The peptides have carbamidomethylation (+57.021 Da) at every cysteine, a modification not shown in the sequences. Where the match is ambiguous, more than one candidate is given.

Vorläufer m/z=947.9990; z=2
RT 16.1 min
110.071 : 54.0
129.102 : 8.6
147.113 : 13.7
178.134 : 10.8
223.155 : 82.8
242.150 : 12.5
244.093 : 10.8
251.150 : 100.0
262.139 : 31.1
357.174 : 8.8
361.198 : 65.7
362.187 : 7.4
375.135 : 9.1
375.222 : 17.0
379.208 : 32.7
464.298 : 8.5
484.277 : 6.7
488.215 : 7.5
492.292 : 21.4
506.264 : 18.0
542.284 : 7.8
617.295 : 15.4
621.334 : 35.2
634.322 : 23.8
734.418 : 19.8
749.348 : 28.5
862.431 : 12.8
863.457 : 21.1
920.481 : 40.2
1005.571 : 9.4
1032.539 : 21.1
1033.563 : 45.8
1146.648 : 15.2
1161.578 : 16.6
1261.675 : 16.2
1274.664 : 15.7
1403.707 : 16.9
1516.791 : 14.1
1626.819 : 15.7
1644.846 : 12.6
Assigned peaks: 110.071 = immonium H, 129.102 = y1-H2O, 147.113 = y1, 223.155 = a2, 242.150 = int. LQ, 244.093 = int. DQ, 251.150 = b2, 262.139 = y2, 357.174 = int. IDQ, 361.198 = b3-H2O, 375.135 = int. DQM, 375.222 = y3, 379.208 = b3, 464.298 = a4, 484.277 = int. LQIE, 488.215 = int. IDQM, 492.292 = b4, 506.264 = y4, 617.295 = y5-NH3, 621.334 = b5, 634.322 = y5, 734.418 = b6, 749.348 = y6, 862.431 = y7, 863.457 = b7, 920.481 = b8, 1005.571 = a9, 1032.539 = y9, 1033.563 = b9, 1146.648 = b10, 1161.578 = y10, 1261.675 = b11, 1274.664 = y11, 1403.707 = y12, 1516.791 = y13, 1644.846 = y14
Best match: HLQIEIEGLIDQMIDK
How sure: 0.99
Elemental formula: C83H139N21O27S
Monoisotopic mass: 1893.9870 Da
Matched intensity: 96%
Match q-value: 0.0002
Precursor neutral mass: 1893.983 Da
Order not shown by the fragments: H1-L2

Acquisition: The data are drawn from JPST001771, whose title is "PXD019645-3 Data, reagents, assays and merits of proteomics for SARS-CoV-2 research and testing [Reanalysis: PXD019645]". The sample: material: cells. Protease: trypsin. MS used: Orbitrap Fusion Lumos.